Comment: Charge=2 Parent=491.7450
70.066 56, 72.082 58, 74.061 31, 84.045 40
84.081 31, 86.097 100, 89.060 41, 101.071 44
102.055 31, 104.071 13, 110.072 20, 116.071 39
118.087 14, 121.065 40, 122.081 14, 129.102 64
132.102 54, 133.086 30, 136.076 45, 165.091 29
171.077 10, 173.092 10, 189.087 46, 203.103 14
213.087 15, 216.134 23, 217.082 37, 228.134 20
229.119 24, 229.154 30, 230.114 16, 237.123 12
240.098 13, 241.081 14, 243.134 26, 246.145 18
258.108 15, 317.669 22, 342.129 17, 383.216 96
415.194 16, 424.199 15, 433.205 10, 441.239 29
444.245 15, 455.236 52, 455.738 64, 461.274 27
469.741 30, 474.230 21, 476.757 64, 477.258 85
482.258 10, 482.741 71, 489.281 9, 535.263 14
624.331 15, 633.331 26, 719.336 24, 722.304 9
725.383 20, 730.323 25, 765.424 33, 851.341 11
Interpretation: QETYSKQV, secure
PTMs: none | Mass error: -1.3 ppm | Protein: Ubiquitin-conjugating enzyme E2 C (UBE2C, O00762) | Observed mass: 981.475 Da
Labelled peaks: 118.087 = y1 | 246.145 = y2 | 461.274 = y4 | 624.331 = y5 | 725.383 = y6 | 258.108 = b2 | 433.205 = b7^2 | 228.134 = y2-18 | 229.119 = y2-17 | 444.245 = y4-17 | 240.098 = b2-18 | 241.081 = b2-17 | 342.129 = b3-17 | 719.336 = b6-18 | 424.199 = b7-18^2 | 101.071 = a1 | 230.114 = a2 | 482.741 = prec-18^2 | 72.082 = immonium V | 74.061 = immonium T | 84.045 = immonium E-18 | 84.081 = immonium K-17 | 102.055 = immonium E | 136.076 = immonium Y

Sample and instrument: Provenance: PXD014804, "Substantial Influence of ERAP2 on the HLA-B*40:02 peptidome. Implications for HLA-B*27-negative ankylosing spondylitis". Organism of origin: Homo sapiens. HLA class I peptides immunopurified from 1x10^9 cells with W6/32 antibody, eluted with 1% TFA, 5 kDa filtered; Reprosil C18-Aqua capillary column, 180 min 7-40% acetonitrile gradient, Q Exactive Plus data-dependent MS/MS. Recorded for this sample: strain: HMy2.C1R transfected with HLA-B*40:02; material: B lymphoblastoid cells; extract: HLA class I-bound peptides (W6/32 immunoaffinity, acid elution). The samples were not digested with a protease. How were the ions fragmented? By HCD.